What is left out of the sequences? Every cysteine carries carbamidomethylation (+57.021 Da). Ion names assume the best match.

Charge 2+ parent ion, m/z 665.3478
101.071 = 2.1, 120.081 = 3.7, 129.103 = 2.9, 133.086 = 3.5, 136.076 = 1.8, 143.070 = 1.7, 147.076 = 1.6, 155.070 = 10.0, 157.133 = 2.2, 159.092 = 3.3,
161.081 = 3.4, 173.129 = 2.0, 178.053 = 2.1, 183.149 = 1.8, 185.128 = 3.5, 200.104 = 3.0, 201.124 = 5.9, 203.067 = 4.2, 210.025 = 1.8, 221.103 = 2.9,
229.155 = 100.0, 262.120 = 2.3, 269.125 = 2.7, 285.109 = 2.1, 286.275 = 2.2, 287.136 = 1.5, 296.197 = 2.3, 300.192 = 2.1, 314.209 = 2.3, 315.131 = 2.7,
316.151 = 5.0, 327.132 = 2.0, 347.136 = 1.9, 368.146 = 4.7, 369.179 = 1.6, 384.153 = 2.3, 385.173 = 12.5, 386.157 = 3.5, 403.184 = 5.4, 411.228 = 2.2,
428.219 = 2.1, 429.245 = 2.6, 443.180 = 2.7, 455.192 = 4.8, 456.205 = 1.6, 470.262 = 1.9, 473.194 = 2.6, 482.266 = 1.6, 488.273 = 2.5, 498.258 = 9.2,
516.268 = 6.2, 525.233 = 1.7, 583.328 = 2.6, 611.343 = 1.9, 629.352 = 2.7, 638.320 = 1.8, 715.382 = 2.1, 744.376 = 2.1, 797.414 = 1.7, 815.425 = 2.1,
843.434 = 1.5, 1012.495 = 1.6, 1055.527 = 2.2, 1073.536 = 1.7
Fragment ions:
y2	229.155
b4-H2O	385.173
b5-H2O	498.258
b5	516.268
int. IS	201.124
b4	403.184
b3	316.151
b2	203.067
int. AQ	200.104
int. AQS-H2O	269.125
int. DAQ	315.131
b6	629.352
a5	488.273
int. ISL-H2O	296.197
int. ISL	314.209
y3	300.192
immonium Q	101.071
b7	744.376
int. IS-CO	173.129
b6-H2O	611.343
b10-H2O	1012.495
int. AQS	287.136
Interpretation: SDISLLDAQSAPL - confident, 99%
Elemental formula: C57H96N14O22 | Calculated monoisotopic mass: 1328.6824 Da | Protein: Beta-lactoglobulin (LGB, P02754) | Termini: one end was not made by the enzyme | Order taken from the database: S1-D2, A8-S10, P12-L13

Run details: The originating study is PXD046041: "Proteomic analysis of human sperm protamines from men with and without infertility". This sample is of Homo sapiens origin. Experimental condition: material: sperm; extract: acid-extracted protamines, gel bands of protamine 1 and 2. The proteins were cleaved with chymotrypsin. The spectra were recorded on Orbitrap Fusion Lumos.